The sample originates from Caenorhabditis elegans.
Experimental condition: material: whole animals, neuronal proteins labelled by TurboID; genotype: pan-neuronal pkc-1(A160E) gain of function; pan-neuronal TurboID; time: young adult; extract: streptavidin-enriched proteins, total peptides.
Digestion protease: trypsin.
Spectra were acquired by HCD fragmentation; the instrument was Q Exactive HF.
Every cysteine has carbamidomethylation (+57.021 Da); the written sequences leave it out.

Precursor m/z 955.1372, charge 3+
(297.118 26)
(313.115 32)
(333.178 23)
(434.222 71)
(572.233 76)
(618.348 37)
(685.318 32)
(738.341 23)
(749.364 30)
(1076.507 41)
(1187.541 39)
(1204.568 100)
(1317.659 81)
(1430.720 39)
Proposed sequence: [Acetyl]-ASNQELACVYAALILQDDEVAITGEK, probability 0.90
Chemical formula: C123H199N31O45S
Calculated monoisotopic mass: 2862.3957 Da
Precursor error: -2.1 ppm
Explained intensity: 91%
Protein match: Large ribosomal subunit protein P1 (rplp-1, P91913)
Location: 2-27
Residues whose order the peaks leave open: A1-E5, A7-L13, D17-V20, A21-I22, G24-K26
Peak annotations:
297.12  b3-H2O
333.18  y3
434.22  y4
572.23  b5
618.35  y6
685.32  b6
738.34  b7-H2O
1076.51  y10
1187.54  y11-NH3
1204.57  y11
1317.66  y12
1430.72  y13